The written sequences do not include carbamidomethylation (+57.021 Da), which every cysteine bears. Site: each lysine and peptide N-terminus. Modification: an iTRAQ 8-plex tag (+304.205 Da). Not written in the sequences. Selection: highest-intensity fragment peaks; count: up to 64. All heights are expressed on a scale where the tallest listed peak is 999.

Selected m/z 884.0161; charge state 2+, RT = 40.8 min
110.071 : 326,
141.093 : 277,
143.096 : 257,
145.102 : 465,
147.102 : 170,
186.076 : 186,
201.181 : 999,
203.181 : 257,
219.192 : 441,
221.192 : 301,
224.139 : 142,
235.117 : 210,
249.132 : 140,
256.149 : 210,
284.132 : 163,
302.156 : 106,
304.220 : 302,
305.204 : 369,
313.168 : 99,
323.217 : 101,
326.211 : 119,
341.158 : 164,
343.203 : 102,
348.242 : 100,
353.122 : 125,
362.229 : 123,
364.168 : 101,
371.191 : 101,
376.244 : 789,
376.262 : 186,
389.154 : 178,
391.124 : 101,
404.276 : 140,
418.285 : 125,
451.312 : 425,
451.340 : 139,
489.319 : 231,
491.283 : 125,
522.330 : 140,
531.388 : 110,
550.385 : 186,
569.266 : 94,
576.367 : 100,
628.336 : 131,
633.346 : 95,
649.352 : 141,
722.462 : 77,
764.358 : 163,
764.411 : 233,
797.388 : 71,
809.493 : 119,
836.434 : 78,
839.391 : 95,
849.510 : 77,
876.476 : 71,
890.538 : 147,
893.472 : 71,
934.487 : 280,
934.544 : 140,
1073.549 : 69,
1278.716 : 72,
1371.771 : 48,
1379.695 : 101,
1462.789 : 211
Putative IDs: {"ALCDLGPWVK": "99%"}
Calculated mass: 1766.0010 Da | Matched intensity: 18% | Bonds covered: 7 of 9 | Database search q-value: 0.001 | Protein's organism: Rattus norvegicus | Order taken from the database: D4-L5, P7-W8
Assigned peaks: y1 +K at 451.312 | y2 +V at 550.385 | y5 +GPW at 890.538 | b1 +A at 376.244 | b2 +L at 489.319 | b3 +C at 649.352 | b6 +DLG at 934.487

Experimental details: Sample organism: Rattus norvegicus. The sample: strain: Sprague-Dawley; material: whole brain tissue; time: 24 h after surgery; mixed groups: cecal ligation and puncture sepsis and sham surgery. The digesting enzyme was trypsin. The experiment used TripleTOF 5600 as its mass spectrometer.